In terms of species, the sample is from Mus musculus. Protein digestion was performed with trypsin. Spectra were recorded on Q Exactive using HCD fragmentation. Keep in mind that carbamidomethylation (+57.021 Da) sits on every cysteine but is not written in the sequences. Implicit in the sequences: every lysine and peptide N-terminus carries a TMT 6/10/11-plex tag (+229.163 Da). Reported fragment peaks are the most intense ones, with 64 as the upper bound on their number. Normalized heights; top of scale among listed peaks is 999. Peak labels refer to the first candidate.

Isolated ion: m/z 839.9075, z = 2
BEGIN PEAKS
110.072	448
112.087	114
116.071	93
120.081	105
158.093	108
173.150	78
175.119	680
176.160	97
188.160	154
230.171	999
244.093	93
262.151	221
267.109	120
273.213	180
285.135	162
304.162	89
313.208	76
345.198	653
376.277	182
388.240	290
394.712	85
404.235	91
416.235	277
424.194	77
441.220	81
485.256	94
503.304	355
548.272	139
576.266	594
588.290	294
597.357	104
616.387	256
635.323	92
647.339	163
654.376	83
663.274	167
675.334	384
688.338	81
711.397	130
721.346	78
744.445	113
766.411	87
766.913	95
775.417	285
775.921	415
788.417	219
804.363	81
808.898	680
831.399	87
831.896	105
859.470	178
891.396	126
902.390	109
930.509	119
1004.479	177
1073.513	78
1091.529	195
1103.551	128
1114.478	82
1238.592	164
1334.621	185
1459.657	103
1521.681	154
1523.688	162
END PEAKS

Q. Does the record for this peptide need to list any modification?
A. No modification to report.

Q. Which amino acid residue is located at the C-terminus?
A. R (arginine).

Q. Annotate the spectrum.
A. 175.119 (y1+ +R) | 304.162 (y2+ +E) | 441.220 (y3+ +H) | 588.290 (y4+ +F) | 804.363 (y6+ +SE) | 891.396 (y7+ +S) | 1004.479 (y8+ +I) | 1103.551 (y9+ +V) | 1334.621 (y11+ +AC) | 345.198 (b1+ +D) | 416.235 (b2+ +A) | 576.266 (b3+ +C) | 675.334 (b4+ +V) | 788.417 (b5+ +I) | 1091.529 (b8+ +SSE) | 1238.592 (b9+ +F) | 158.093 (y1-NH3+) | 424.194 (y3-NH3+) | 1073.513 (b8-H2O+) | 388.240 (a2+) | 548.272 (a3+) | 647.339 (a4+) | 831.399 (prec-NH3++) | 267.109 (internal HE) | 285.135 (internal FH) | 110.072 (imm(H)) | 112.087 (imm(R-NH3)) | 120.081 (imm(F)) | 230.171 (intact tag) | 831.896 (prec-NH3++ isotope)

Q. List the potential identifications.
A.
1. DACVISSEFHER (confidence 99%)

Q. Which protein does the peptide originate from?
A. Transmembrane 9 superfamily member 2 (Tm9sf2, P58021), residues 191 to 202.

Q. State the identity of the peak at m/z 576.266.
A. The peak at m/z 576.266 is assigned to b3+, which represents the first 3 residues (DAC), charge 1+.

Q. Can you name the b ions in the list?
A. b1, b2, b3, b4, b5, b8 and b9.

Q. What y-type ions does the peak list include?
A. y1, y2, y3, y4, y6, y7, y8, y9 and y11.